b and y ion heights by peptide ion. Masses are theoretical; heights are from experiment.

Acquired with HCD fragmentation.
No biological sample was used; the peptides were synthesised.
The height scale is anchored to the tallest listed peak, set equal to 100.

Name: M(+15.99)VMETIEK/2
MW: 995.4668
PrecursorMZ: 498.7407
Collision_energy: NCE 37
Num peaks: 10
147.1128 76 y(1)
247.1111 43 b(2)
276.1554 81 y(2)
378.1516 17 b(3)
389.2395 34 y(3)
490.2871 53 y(4)
507.1942 5 b(4)
619.3297 40 y(5)
750.3702 100 y(6)
849.4387 14 y(7)

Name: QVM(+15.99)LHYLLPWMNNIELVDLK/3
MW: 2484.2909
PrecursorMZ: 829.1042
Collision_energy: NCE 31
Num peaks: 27
147.1128 22 y(1)
228.1343 7 b(2)
260.1969 46 y(2)
375.1697 5 b(3)
375.2238 35 y(3)
394.6916 16 b(6)^2
451.2336 14 b(7)^2
474.2922 21 y(4)
488.2537 2 b(4)
507.7757 14 b(8)^2
556.3021 25 b(9)^2
587.3763 24 y(5)
625.3126 16 b(5)
649.3417 7 b(10)^2
716.4189 56 y(6)
736.3843 56 y(12)^2
788.3760 27 b(6)
792.9263 3 y(13)^2
901.4600 49 b(7)
943.5459 29 y(8)
999.5295 7 y(16)^2
1014.5441 100 b(8)
1057.5887 61 y(9)
1188.6293 44 y(10)
1297.6761 9 b(10)
1374.7086 13 y(11)
1471.7614 18 y(12)

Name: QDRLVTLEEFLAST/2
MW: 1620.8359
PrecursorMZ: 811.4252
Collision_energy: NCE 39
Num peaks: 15
120.0655 8 y(1)
207.0975 17 y(2)
278.1347 2 y(3)
400.1939 6 b(3)
413.7427 4 b(7)^2
478.2640 15 b(8)^2
513.2780 5 b(4)
542.7853 9 b(9)^2
612.3464 17 b(5)
713.3940 21 b(6)
826.4781 25 b(7)
955.5208 36 b(8)
1084.5634 100 b(9)
1231.6317 30 b(10)
1344.7158 4 b(11)

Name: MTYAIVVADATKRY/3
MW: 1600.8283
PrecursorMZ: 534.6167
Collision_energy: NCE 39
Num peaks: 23
182.0812 37 y(1)
233.0954 31 b(2)
284.1661 2 y(4)^2
319.6847 8 y(5)^2
338.1823 22 y(2)
377.1981 10 y(6)^2
396.1588 7 b(3)
412.7167 26 y(7)^2
462.2509 26 y(8)^2
466.2773 11 y(3)
467.1959 7 b(4)
511.7851 18 y(9)^2
567.3250 17 y(4)
568.3271 12 y(10)^2
580.2800 2 b(5)
603.8457 7 y(11)^2
638.3621 76 y(5)
753.3890 49 y(6)
824.4261 100 y(7)
923.4945 94 y(8)
1022.5629 56 y(9)
1135.6470 14 y(10)
1206.6841 11 y(11)